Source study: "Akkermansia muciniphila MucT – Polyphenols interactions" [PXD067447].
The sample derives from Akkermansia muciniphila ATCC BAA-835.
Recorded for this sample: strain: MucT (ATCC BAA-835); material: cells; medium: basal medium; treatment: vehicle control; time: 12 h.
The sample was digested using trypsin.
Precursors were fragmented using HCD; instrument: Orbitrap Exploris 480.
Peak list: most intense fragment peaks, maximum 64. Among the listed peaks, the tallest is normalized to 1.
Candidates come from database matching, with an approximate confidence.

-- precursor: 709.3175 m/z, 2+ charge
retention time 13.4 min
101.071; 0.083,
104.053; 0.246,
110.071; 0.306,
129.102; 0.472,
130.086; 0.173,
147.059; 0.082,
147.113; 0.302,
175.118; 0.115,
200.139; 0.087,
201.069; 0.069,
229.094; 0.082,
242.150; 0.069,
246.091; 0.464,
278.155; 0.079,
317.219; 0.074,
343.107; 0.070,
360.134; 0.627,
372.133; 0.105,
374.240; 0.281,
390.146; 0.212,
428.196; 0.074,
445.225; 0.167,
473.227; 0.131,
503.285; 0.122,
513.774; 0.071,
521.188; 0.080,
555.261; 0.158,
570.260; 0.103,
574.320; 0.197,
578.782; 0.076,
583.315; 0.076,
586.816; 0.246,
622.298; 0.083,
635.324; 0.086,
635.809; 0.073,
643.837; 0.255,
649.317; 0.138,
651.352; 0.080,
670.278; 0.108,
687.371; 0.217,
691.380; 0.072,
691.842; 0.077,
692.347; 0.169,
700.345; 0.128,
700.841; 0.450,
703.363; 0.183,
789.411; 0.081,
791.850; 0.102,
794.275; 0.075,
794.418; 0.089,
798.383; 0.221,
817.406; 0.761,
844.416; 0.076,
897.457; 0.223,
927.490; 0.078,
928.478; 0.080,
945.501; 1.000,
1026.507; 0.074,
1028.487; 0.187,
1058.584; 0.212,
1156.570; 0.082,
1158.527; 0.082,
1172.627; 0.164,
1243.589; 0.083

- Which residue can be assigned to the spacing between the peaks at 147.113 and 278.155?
  gap=131.042; residue=methionine (M); residue mass=131.040

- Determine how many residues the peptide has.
  Number of residues: 11.

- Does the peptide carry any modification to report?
  Yes, report propionamide on C1.

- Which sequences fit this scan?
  {"C[+71.0371]SQMVKDYNMK": 0.90}

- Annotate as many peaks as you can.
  {"101.071": "imm(Q)", "104.053": "imm(M)", "129.102": "y1-H2O", "130.086": "y1-NH3", "147.059": "a1", "147.113": "y1", "278.155": "y2", "372.133": "b3-H2O", "390.146": "b3", "521.188": "b4", "555.261": "y4", "570.260": "y9-NH3^2", "578.782": "y9^2", "622.298": "y10^2", "798.383": "y6", "897.457": "y7", "1028.487": "y8", "1156.570": "y9", "1243.589": "y10"}

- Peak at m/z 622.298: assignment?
  Identity of m/z 622.298: y10^2 - the last 10 residues (SQMVKDYNMK), charge 2+.

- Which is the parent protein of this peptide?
  Enterotoxin (Amuc_0216, B2UMB0), residues 553 to 563.

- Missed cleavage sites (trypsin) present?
  Yes; the enzyme missed 1, after K6.

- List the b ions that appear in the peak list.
  b3 and b4.